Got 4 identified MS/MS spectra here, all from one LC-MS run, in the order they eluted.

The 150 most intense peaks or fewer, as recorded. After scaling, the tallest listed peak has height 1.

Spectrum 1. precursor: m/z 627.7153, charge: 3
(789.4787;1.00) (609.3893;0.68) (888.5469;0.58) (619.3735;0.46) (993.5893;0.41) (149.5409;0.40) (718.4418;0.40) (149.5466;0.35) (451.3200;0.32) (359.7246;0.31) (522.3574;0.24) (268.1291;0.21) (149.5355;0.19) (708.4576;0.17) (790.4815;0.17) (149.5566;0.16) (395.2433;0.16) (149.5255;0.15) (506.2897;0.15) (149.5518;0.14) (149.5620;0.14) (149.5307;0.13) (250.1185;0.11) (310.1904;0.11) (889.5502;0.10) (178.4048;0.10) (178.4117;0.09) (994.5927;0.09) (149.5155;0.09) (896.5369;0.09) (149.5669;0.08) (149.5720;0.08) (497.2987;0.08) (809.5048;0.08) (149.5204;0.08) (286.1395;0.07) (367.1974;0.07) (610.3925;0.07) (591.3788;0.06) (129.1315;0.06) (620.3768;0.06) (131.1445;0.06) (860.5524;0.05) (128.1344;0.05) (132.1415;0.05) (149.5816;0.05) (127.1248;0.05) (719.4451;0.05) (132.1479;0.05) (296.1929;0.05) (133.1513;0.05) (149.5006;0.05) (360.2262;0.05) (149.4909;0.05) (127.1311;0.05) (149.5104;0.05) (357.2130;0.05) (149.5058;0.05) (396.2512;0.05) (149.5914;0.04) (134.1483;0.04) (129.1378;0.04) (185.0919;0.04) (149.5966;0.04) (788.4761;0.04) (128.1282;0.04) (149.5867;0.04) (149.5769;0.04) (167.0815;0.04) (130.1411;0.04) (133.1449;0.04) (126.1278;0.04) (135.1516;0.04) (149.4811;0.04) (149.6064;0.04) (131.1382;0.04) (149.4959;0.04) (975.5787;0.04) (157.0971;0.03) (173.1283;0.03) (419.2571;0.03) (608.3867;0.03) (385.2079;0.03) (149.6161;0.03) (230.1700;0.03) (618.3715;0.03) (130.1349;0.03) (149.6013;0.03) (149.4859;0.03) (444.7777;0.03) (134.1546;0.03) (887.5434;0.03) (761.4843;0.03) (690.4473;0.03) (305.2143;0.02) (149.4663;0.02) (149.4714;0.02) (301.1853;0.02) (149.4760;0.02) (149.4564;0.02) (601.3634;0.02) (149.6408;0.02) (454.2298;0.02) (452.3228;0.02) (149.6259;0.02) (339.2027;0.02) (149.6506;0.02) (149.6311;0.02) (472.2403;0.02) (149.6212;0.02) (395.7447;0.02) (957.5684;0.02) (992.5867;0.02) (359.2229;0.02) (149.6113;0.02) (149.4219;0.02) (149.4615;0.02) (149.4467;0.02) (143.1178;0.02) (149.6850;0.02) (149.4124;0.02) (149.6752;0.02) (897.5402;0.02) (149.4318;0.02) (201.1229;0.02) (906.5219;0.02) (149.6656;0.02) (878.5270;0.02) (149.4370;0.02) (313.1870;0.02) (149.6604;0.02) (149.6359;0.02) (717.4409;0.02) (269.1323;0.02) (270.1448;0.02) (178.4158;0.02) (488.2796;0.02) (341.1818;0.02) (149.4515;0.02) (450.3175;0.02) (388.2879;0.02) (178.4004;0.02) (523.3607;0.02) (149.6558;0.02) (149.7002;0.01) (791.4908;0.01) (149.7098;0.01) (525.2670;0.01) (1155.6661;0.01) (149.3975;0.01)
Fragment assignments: y1 = 451.3200 | y2 = 522.3574 | y3 = 609.3893 | y4 = 708.4576 | y5 = 809.5048 | y6 = 896.5369 | y7 = 993.5893 | y7++ = 497.2987 | b1 = 419.2571 | b2 = 506.2897 | b3 = 619.3735 | b4 = 718.4418 | b5 = 789.4787 | b6 = 888.5469 | y3-H2O++ = 296.1929 | y4-H2O = 690.4473 | y6-H2O = 878.5270 | y7-H2O = 975.5787 | b2-H2O = 488.2796 | b3-H2O = 601.3634 | b9-H2O = 1155.6661 | a3 = 591.3788 | a5 = 761.4843 | a6 = 860.5524 | internal PS-CO = 157.0971 | internal PS-H2O = 167.0815 | internal SL-CO = 173.1283 | internal PS = 185.0919 | internal SL = 201.1229 | internal PST-H2O = 268.1291 | internal PST = 286.1395 | internal VPST = 385.2079 | internal PSTVS = 472.2403 | intact tag = 305.2143 | reporter ion = 126.1278 | reporter ion = 127.1248 | reporter ion = 127.1311 | reporter ion = 128.1282 | reporter ion = 128.1344 | reporter ion = 129.1315 | reporter ion = 129.1378 | reporter ion = 130.1349 | reporter ion = 130.1411 | reporter ion = 131.1382 | reporter ion = 131.1445 | reporter ion = 132.1415 | reporter ion = 132.1479 | reporter ion = 133.1449 | reporter ion = 133.1513 | reporter ion = 134.1483 | reporter ion = 134.1546 | reporter ion = 135.1516 | internal PST-H2O M+1 = 269.1323 | y1 M+1 = 452.3228 | y2 M+1 = 523.3607 | y3 M+1 = 610.3925 | b3 M+1 = 620.3768 | b4 M+1 = 719.4451 | b5 M+1 = 790.4815 | b5 M+2 = 791.4908 | b6 M+1 = 889.5502 | y6 M+1 = 897.5402 | y7 M+1 = 994.5927
Leading candidate: [TMTpro]-NSLVAVPSTVSAK[TMTpro] (99%)

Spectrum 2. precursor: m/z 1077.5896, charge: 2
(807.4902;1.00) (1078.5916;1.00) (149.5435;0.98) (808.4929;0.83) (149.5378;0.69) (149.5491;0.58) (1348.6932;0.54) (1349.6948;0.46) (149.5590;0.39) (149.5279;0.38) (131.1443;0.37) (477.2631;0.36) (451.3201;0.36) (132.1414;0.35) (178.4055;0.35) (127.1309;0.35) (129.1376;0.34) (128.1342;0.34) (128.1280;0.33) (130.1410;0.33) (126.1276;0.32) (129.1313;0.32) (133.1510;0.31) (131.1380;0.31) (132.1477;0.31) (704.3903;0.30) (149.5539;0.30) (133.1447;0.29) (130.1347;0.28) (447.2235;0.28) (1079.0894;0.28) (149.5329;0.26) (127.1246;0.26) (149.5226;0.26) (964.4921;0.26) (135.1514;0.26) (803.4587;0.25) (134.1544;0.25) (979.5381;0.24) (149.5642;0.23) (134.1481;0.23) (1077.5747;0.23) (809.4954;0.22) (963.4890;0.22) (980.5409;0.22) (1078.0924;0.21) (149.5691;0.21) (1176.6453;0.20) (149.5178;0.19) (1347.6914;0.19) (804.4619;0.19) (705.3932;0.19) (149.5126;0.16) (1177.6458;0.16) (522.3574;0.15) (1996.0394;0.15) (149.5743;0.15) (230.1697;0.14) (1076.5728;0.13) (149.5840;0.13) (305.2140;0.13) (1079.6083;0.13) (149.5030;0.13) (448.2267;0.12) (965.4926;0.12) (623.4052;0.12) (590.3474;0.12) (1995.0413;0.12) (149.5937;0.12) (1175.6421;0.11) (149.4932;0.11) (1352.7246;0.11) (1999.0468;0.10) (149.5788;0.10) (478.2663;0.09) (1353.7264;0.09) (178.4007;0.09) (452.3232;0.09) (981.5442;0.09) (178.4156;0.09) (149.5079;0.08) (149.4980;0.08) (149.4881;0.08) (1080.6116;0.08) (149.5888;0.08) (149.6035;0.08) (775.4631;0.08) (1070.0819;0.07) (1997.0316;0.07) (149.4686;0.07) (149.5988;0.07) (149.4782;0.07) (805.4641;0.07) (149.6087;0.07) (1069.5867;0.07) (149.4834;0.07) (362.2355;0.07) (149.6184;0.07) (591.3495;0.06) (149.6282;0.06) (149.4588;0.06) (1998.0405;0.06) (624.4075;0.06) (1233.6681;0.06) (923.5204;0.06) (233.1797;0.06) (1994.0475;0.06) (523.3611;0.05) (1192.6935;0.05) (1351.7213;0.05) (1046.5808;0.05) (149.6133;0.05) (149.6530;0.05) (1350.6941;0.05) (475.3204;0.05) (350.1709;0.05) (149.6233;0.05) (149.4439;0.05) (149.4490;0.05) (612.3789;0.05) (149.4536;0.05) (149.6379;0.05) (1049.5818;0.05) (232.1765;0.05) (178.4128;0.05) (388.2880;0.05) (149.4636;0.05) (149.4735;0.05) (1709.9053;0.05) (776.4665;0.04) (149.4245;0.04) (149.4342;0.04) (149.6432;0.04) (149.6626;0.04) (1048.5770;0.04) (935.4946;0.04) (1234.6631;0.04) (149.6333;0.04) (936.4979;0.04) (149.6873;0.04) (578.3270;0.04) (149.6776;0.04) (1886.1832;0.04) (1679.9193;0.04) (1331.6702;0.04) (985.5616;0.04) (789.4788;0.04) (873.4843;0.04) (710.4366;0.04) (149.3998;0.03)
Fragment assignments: y1 = 451.3201 | y2 = 522.3574 | y3 = 623.4052 | y4 = 710.4366 | y5 = 807.4902 | y7 = 979.5381 | y10 = 1351.7213 | b1 = 362.2355 | b2 = 477.2631 | b3 = 590.3474 | b4 = 704.3903 | b5 = 803.4587 | b6 = 963.4890 | b8 = 1175.6421 | b10 = 1347.6914 | y5-H2O = 789.4788 | a5 = 775.4631 | a6 = 935.4946 | intact tag = 305.2140 | reporter ion = 126.1276 | reporter ion = 127.1246 | reporter ion = 127.1309 | reporter ion = 128.1280 | reporter ion = 128.1342 | reporter ion = 129.1313 | reporter ion = 129.1376 | reporter ion = 130.1347 | reporter ion = 130.1410 | reporter ion = 131.1380 | reporter ion = 131.1443 | reporter ion = 132.1414 | reporter ion = 132.1477 | reporter ion = 133.1447 | reporter ion = 133.1510 | reporter ion = 134.1481 | reporter ion = 134.1544 | reporter ion = 135.1514 | y1 M+1 = 452.3232 | b2 M+1 = 478.2663 | y2 M+1 = 523.3611 | b3 M+1 = 591.3495 | y3 M+1 = 624.4075 | b4 M+1 = 705.3932 | a5 M+1 = 776.4665 | b5 M+1 = 804.4619 | b5 M+2 = 805.4641 | y5 M+1 = 808.4929 | y5 M+2 = 809.4954 | a6 M+1 = 936.4979 | b6 M+1 = 964.4921 | b6 M+2 = 965.4926 | y7 M+1 = 980.5409 | y7 M+2 = 981.5442
Leading candidate: [TMTpro]-GDINVC[Carbamidomethyl]IVGDPSTAK[TMTpro] (99%)

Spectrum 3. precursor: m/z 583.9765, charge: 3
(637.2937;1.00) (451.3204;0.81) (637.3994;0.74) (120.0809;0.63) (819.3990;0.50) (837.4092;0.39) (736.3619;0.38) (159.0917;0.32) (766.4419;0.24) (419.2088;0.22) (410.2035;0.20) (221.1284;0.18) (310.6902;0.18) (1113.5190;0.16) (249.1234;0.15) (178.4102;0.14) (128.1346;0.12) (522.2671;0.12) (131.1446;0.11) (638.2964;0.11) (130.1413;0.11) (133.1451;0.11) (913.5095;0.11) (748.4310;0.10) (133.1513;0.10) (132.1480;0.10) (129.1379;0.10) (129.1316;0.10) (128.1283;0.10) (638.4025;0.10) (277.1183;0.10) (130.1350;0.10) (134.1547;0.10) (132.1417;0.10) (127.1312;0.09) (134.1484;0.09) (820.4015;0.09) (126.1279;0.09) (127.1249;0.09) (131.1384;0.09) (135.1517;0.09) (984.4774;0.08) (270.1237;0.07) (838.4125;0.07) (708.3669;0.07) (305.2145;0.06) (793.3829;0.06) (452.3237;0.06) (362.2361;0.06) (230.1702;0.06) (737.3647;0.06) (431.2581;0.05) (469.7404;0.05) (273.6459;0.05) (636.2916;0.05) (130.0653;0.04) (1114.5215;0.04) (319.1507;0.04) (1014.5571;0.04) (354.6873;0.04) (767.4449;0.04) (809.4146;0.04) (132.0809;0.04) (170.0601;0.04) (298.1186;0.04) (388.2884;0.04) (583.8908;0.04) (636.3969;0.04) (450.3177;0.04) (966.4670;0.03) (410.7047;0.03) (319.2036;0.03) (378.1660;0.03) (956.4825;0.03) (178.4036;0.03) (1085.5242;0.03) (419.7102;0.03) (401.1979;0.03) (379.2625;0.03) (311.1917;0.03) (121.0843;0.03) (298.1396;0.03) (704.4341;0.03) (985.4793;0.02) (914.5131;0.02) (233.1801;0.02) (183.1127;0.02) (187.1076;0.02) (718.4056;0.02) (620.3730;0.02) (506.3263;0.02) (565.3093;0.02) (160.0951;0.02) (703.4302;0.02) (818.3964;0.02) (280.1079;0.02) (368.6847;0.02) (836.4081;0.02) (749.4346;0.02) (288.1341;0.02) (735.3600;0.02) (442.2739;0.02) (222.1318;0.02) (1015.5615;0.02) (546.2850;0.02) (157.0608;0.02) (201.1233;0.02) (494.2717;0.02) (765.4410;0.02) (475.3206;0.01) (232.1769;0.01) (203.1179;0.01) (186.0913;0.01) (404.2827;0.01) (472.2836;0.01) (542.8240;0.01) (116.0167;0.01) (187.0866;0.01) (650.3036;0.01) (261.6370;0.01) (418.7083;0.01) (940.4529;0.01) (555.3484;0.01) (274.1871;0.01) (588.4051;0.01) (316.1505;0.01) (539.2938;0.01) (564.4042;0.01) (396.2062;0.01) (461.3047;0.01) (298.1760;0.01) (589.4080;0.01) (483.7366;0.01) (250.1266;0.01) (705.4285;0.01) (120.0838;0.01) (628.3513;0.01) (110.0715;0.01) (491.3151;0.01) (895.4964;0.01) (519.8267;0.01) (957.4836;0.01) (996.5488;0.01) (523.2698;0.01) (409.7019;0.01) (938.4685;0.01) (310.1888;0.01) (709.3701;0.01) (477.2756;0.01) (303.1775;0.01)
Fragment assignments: y1 = 451.3204 | y2 = 637.3994 | y2++ = 319.2036 | y3 = 766.4419 | y4 = 913.5095 | y5 = 1014.5571 | b1 = 362.2361 | b2 = 522.2671 | b3 = 637.2937 | b4 = 736.3619 | b5 = 837.4092 | b6 = 984.4774 | b7 = 1113.5190 | y2-NH3 = 620.3730 | y2-NH3++ = 310.6902 | y3-H2O = 748.4310 | y4-H2O = 895.4964 | y5-H2O = 996.5488 | b5-H2O = 819.3990 | b6-H2O = 966.4670 | a2 = 494.2717 | a4 = 708.3669 | a5 = 809.4146 | a6 = 956.4825 | a7 = 1085.5242 | internal VT-H2O = 183.1127 | internal VT = 201.1233 | internal TF-CO = 221.1284 | internal TF = 249.1234 | internal FE = 277.1183 | internal DVT-H2O = 298.1396 | internal DVT = 316.1505 | internal TFE = 378.1660 | imm F = 120.0809 | imm W = 159.0917 | intact tag = 305.2145 | reporter ion = 126.1279 | reporter ion = 127.1249 | reporter ion = 127.1312 | reporter ion = 128.1283 | reporter ion = 128.1346 | reporter ion = 129.1316 | reporter ion = 129.1379 | reporter ion = 130.1350 | reporter ion = 130.1413 | reporter ion = 131.1384 | reporter ion = 131.1446 | reporter ion = 132.1417 | reporter ion = 132.1480 | reporter ion = 133.1451 | reporter ion = 133.1513 | reporter ion = 134.1484 | reporter ion = 134.1547 | reporter ion = 135.1517 | imm F M+1 = 121.0843 | imm W M+1 = 160.0951 | internal TF-CO M+1 = 222.1318 | internal TF M+1 = 250.1266 | y2-NH3++ M+1 = 311.1917 | y1 M+1 = 452.3237 | b2 M+1 = 523.2698 | b3 M+1 = 638.2964 | y2 M+1 = 638.4025 | a4 M+1 = 709.3701 | b4 M+1 = 737.3647 | y3-H2O M+1 = 749.4346 | y3 M+1 = 767.4449 | b5-H2O M+1 = 820.4015 | b5 M+1 = 838.4125 | y4 M+1 = 914.5131 | a6 M+1 = 957.4836 | b6 M+1 = 985.4793 | y5 M+1 = 1015.5615 | b7 M+1 = 1114.5215
Leading candidate: [TMTpro]-GC[Carbamidomethyl]DVTFEWK[TMTpro] (99%)

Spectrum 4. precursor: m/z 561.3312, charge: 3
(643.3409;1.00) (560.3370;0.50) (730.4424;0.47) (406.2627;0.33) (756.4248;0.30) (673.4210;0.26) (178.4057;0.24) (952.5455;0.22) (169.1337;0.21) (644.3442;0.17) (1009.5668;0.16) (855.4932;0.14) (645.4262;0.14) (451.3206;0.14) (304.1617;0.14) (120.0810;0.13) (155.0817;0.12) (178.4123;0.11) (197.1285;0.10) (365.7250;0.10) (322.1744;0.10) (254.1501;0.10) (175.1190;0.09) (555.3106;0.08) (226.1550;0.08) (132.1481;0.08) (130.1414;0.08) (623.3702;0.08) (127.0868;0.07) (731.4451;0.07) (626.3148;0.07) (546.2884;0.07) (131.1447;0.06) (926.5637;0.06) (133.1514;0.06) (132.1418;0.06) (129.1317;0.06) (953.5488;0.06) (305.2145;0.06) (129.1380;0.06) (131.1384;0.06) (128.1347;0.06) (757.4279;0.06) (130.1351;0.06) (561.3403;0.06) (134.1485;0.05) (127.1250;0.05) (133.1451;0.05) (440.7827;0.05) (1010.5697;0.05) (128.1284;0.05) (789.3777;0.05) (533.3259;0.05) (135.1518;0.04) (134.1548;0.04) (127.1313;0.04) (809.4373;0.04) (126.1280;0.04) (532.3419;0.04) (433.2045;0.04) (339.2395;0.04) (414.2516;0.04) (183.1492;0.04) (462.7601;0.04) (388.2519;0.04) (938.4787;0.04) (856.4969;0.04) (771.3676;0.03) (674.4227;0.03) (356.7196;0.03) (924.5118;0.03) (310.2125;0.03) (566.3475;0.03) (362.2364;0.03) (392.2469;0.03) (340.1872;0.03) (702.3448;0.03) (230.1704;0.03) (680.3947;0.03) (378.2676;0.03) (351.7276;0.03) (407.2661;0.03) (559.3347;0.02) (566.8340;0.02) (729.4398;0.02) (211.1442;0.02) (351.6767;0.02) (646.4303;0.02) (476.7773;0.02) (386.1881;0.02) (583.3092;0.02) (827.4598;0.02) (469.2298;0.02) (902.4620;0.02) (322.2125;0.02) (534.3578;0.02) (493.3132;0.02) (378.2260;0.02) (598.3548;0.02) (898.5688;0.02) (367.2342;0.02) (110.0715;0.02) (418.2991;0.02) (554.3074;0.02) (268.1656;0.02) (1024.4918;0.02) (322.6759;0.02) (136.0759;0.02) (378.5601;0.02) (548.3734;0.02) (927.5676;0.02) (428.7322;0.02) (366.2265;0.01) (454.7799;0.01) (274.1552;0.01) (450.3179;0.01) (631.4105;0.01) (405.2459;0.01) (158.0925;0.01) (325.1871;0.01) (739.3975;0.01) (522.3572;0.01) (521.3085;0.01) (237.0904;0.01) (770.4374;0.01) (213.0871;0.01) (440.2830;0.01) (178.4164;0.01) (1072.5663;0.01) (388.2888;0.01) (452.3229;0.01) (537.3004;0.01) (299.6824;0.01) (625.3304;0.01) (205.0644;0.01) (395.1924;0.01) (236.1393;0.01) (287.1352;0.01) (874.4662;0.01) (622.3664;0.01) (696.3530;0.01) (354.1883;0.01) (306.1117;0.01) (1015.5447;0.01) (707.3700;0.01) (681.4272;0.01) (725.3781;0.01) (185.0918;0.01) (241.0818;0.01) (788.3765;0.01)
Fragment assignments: y1 = 175.1190 | y2 = 304.1617 | y3 = 433.2045 | y4 = 546.2884 | y5 = 643.3409 | y5++ = 322.1744 | y6 = 756.4248 | y7 = 855.4932 | y8 = 952.5455 | y8++ = 476.7773 | y9 = 1009.5668 | b1 = 406.2627 | b4 = 673.4210 | b5 = 730.4424 | b7 = 926.5637 | y1-NH3 = 158.0925 | y2-NH3 = 287.1352 | y5-H2O = 625.3304 | y5-NH3 = 626.3148 | y6-NH3 = 739.3975 | a1 = 378.2676 | a3 = 532.3419 | a4 = 645.4262 | a7 = 898.5688 | internal PG-CO = 127.0868 | internal PG = 155.0817 | internal PV-CO = 169.1337 | internal LP-CO = 183.1492 | internal PV = 197.1285 | internal LP = 211.1442 | internal GPV = 254.1501 | internal PGI = 268.1656 | internal PVL = 310.2125 | internal PGIG = 325.1871 | internal PLE = 340.1872 | internal IGPV = 367.2342 | internal PVLP = 407.2661 | internal PLEE = 469.2298 | internal PGIGPV = 521.3085 | intact tag = 305.2145 | reporter ion = 126.1280 | reporter ion = 127.1250 | reporter ion = 127.1313 | reporter ion = 128.1284 | reporter ion = 128.1347 | reporter ion = 129.1317 | reporter ion = 129.1380 | reporter ion = 130.1351 | reporter ion = 130.1414 | reporter ion = 131.1384 | reporter ion = 131.1447 | reporter ion = 132.1418 | reporter ion = 132.1481 | reporter ion = 133.1451 | reporter ion = 133.1514 | reporter ion = 134.1485 | reporter ion = 134.1548 | reporter ion = 135.1518 | y5++ M+1 = 322.6759 | y5 M+1 = 644.3442 | a4 M+1 = 646.4303 | b4 M+1 = 674.4227 | b5 M+1 = 731.4451 | y6 M+1 = 757.4279 | y7 M+1 = 856.4969 | b7 M+1 = 927.5676 | y8 M+1 = 953.5488 | y9 M+1 = 1010.5697
Leading candidate: [TMTpro]-TPGIGPVLPLEER (99%)

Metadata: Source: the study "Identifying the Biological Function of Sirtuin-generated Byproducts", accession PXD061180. The sample was prepared from Homo sapiens. Conditions of this sample: strain: HCT116; material: cell lysate; extract: soluble fraction after 48-58 °C heat gradient; multiplexed treatments: water control, O-acetyl-ADP-ribose, ADP-ribose, nicotinamide, NAD, AMP (1 mM each). The proteins had been digested by trypsin. Note that the data were acquired on Orbitrap Fusion Lumos with HCD fragmentation.